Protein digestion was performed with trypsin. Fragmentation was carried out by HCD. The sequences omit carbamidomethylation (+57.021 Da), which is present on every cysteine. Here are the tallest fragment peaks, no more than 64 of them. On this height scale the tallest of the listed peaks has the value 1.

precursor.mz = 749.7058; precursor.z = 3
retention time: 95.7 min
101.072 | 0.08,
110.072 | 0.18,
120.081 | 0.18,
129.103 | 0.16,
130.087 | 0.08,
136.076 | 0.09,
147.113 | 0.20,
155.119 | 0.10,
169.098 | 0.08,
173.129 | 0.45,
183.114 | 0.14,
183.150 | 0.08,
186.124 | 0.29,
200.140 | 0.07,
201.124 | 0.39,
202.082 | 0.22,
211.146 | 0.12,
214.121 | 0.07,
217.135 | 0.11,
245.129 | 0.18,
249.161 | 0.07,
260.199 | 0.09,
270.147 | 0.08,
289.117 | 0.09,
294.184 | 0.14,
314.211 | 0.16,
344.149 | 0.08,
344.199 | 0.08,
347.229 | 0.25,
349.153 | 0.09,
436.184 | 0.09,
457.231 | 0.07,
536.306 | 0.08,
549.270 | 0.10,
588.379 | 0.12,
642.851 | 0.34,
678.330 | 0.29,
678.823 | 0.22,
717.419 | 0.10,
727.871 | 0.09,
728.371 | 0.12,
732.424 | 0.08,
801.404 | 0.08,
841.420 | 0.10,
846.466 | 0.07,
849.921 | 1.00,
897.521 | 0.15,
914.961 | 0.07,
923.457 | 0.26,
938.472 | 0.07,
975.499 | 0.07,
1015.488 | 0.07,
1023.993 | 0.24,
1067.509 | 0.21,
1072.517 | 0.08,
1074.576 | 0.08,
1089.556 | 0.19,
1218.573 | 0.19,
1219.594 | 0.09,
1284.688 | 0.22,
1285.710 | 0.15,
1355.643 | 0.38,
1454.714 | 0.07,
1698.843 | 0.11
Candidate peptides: {"LSSNFPFVHENEEELQSLK": "99%"}
Chemical formula: C100H151N25O34 | Calculated monoisotopic mass: 2246.0855 Da | Error: +4.5 ppm | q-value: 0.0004 | Observed mass: 2246.096 Da | Specificity: one end was not made by the enzyme
Matched peaks: y(1) 147.113, y(2) 260.199, y(3) 347.229, y(5) 588.379, y(6) 717.419, y(7) 846.466, y(8) 975.499, y(9) 1089.556, y(10) 1218.573, y(11) 1355.643, y(11)++ 678.330, y(12) 1454.714, y(12)++ 727.871, y(13)++ 801.404, y(14) 1698.843, y(14)++ 849.921, y(15)++ 923.457, y(17)++ 1023.993, y(18)++ 1067.509, b(2) 201.124, b(5) 549.270, y(1)-H2O 129.103, y(1)-NH3 130.087, y(9)-NH3 1072.517, y(14)-NH3++ 841.420, y(17)-NH3++ 1015.488, b(2)-H2O 183.114, b(3)-H2O 270.147, a(2) 173.129, int. SN 202.082, int. FP-CO 217.135, int. FP 245.129, int. SSN 289.117, int. PFV 344.199, int. SNF 349.153, int. SSNF 436.184, imm Q 101.072, imm H 110.072, imm F 120.081, y(12)++ iso1 728.371